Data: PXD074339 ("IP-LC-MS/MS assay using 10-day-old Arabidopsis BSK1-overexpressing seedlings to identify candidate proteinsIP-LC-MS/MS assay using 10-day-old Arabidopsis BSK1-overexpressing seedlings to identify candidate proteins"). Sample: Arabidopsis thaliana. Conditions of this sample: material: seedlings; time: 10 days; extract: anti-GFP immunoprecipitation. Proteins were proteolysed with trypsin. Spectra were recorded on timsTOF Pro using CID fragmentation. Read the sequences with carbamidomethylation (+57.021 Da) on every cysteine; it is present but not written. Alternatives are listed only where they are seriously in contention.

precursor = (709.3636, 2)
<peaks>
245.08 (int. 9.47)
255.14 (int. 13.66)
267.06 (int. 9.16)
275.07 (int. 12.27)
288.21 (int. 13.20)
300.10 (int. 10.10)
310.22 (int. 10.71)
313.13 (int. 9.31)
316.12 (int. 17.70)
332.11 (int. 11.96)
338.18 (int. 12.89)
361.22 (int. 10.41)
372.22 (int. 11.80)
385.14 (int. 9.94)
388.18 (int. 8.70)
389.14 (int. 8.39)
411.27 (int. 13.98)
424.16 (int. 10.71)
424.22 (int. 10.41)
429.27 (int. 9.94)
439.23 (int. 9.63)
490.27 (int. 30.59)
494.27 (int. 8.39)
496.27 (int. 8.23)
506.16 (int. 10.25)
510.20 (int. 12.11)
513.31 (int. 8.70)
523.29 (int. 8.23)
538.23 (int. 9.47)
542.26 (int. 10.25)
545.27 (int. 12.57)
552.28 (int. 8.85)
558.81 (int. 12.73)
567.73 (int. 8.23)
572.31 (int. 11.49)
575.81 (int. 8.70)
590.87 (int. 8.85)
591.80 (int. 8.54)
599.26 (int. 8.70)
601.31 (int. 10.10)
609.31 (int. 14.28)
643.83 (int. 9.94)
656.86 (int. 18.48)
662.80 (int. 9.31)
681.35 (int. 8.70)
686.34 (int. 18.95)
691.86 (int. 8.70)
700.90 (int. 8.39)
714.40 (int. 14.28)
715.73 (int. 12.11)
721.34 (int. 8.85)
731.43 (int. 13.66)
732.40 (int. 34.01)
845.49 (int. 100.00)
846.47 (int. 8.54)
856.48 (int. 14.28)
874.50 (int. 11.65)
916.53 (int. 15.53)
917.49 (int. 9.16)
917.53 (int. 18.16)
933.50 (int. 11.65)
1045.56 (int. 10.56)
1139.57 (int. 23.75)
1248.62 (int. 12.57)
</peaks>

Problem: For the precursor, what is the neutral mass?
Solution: 1416.713 Da, where the mass equals 2 times (m/z − 1.00728).

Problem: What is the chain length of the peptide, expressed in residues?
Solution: Peptide length = 13 residues.

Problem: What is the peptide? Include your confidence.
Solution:
#1 GISDEALELSDLR [very strong, 99%]

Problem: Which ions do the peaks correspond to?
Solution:
y2+	288.21
DEA internal	316.12
SDE internal	332.11
y4+	490.27
y9++	523.29
b7+	686.34
y6-H2O+	714.40
y6+	732.40
y7+	845.49
y8+	916.53
y9+	1045.56

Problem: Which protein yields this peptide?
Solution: rRNA methylase-like protein (F8M21_280, Q9LXE4), residues 261 to 273 (shared; other genes: 3).

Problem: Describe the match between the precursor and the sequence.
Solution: Calculation gives m/z 709.3621, hence an error of +2.1 ppm.

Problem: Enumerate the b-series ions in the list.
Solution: b7.

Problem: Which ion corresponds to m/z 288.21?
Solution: You are looking at y2+ at m/z 288.21, which corresponds to the last 2 residues (LR), charge 1+.